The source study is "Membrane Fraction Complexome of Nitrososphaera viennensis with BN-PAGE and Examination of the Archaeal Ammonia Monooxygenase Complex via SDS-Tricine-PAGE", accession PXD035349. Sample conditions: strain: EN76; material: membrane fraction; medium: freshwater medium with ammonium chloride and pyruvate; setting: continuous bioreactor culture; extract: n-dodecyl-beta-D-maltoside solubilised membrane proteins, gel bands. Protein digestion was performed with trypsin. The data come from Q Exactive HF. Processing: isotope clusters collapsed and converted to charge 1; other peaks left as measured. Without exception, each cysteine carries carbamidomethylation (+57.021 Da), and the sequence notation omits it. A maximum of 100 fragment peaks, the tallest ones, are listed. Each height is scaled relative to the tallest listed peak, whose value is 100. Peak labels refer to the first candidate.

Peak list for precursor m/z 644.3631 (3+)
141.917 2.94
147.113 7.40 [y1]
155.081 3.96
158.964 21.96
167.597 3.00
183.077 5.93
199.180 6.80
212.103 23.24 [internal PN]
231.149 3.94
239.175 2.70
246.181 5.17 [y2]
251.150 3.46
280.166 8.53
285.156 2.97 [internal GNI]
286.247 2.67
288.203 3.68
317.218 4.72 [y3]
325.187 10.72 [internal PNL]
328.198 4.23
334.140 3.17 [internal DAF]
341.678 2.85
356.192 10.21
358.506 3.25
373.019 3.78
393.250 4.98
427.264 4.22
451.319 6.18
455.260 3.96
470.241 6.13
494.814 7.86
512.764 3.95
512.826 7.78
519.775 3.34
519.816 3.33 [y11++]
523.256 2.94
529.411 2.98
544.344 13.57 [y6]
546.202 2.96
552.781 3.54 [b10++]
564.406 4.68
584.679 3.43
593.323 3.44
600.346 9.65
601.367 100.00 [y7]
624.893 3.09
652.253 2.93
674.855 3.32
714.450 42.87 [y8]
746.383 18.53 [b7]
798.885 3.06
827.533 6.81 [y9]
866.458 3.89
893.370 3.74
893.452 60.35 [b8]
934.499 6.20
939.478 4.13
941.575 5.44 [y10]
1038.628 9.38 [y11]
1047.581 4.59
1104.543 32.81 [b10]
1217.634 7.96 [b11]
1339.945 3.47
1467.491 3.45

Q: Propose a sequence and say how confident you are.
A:
1. KFGNIDAFPNLLGGGLAVK (99%)

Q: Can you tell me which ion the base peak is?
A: The peak at m/z 601.367 belongs to y7, i.e. the last 7 residues (GGGLAVK), charge 1+.

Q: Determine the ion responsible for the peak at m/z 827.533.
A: At m/z 827.533: y9, corresponding to the last 9 residues (LLGGGLAVK), charge 1+.

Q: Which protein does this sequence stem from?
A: Heat shock protein Hsp20 (hsp20-4, A0A060HNB5), residues 82 to 100.